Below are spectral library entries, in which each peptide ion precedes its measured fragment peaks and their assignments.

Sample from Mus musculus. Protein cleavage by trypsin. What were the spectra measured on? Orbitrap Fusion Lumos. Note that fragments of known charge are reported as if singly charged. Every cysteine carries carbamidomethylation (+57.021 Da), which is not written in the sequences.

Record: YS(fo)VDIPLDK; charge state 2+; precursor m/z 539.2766
110.07	3	?
113.84	2	?
120.08	25	?
122.64	3	?
129.10	12	y1-H2O
130.09	3	y1-NH3
136.08	100	immonium Y
136.97	3	?
147.11	11	y1
151.02	3	?
153.73	3	?
157.13	6	?
157.66	3	?
201.12	6	?
211.14	5	int(IP)
213.09	4	?
233.09	5	?
249.16	21	?
251.10	23	a2
277.16	18	?
279.10	29	b2
300.06	17	?
302.06	9	?
325.19	5	?
332.16	8	?
418.04	5	?
426.24	5	?
472.28	69	y4
475.22	39	?
493.19	5	b4
504.28	4	?
506.11	24	?
585.36	22	y5
700.39	63	y6
799.45	67	y7
800.39	31	?
868.47	8	?
896.47	9	y8-H2O
914.48	65	y8
1077.52	35	?
P(correct): 0.90